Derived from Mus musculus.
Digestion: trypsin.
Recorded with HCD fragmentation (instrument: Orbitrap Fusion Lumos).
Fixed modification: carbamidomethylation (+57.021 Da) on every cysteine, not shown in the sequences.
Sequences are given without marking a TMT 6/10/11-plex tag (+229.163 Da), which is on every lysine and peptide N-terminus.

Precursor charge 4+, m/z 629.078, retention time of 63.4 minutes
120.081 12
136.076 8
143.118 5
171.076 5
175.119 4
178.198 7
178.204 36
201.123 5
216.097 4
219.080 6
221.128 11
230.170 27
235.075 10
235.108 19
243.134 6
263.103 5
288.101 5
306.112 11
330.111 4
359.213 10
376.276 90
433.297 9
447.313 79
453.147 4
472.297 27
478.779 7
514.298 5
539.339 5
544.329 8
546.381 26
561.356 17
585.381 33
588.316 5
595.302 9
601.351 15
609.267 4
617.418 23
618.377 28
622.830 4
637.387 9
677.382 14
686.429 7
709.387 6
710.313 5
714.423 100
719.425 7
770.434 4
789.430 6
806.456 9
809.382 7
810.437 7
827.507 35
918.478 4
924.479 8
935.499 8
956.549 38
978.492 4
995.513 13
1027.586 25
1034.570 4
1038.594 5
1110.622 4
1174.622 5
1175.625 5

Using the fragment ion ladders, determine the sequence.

Precursor (4+) at m/z 629.078: neutral mass 2512.283 Da.

y-ion series, C-terminus onward, starting at 19.018 (water plus a proton):
y1 376.276: +357.258 = K(+229.16)
y2 447.313: +71.037 = A
y3 561.356: +114.043 = N
y4 618.377: +57.021 = G
y5 719.425: +101.048 = T
y6 806.456: +87.031 = S
y7 935.499: +129.043 = E
y8 1034.570: +99.071 = V
Whole peptide (MH+) minus the last y ion: 1478.72 = a gap (residues unknown)

From the N-terminus, the b series, with one proton (1.007) as its origin:
b1 359.213: +358.206 = E with the terminal +229.16
b2 472.297: +113.084 = L/I
b3 585.381: +113.084 = L/I
b4 714.423: +129.042 = E
b5 827.507: +113.084 = L/I
b6 956.549: +129.042 = E
b7 1027.586: +71.037 = A
b8 1174.622: +147.036 = M(+15.99)

Joining the ladders at b 1174.622 and y 1034.570: 305.11 = a gap (residues unknown)

These steps get as far as ELLELEAM[Oxidation]{305.11}VESTGNAK, leaving the gaps open. Any L could be I.

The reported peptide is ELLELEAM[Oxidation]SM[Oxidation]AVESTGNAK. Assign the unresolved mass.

305.11 Da is SM[Oxidation]A, whose residues add up to 305.105.
The whole peptide comes to 2512.281 Da, against 2512.283 measured.

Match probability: 99%
Explained peaks: y1 +K (376.276); y2 +A (447.313); y3 +N (561.356); y4 +G (618.377); y5 +T (719.425); y6 +S (806.456); y7 +E (935.499); y8 +V (1034.570); b1 +E (359.213); b2 +L (472.297); b3 +L (585.381); b4 +E (714.423); b5 +L (827.507); b6 +E (956.549); b7 +A (1027.586); b8 +M[Oxidation] (1174.622); y3-NH3 (544.329); y4-NH3 (601.351); y6-NH3 (789.430); y7-NH3 (918.478); b8-CH4SO (1110.622); a4 (686.429); internal AM[Oxidation] (219.080); internal M[Oxidation]S (235.075); internal LE (243.134); internal AM[Oxidation]S-H2O (288.101); internal AM[Oxidation]S (306.112); internal AM[Oxidation]SM[Oxidation] (453.147); whole tag (230.170); b8 13C (1175.625)